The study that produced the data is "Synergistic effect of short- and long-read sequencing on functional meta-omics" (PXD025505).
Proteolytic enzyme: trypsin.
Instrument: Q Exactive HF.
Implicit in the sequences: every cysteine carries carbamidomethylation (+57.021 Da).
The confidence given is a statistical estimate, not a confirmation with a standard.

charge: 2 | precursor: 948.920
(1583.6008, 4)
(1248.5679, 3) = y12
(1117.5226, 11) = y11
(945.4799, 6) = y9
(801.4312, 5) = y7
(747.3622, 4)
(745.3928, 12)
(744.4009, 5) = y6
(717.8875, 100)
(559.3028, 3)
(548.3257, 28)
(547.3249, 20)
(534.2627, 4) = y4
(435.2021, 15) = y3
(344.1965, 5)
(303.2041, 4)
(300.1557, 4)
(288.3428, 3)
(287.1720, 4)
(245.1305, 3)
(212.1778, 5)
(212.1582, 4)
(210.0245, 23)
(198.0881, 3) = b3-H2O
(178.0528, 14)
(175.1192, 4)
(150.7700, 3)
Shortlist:
#1 ASGVSSCMGDSGGPLVCQK (strong, 90%)
Modifications: only the fixed ones | Molecular formula: C74H125N23O29S3 | Calculated monoisotopic mass: 1895.8176 Da | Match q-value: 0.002 | Observed mass: 1895.825 Da | Peptide ends: one end was not made by the enzyme | Order taken from the database: A1-C7, G9-D10, S11-G12, P14-L15, C17-K19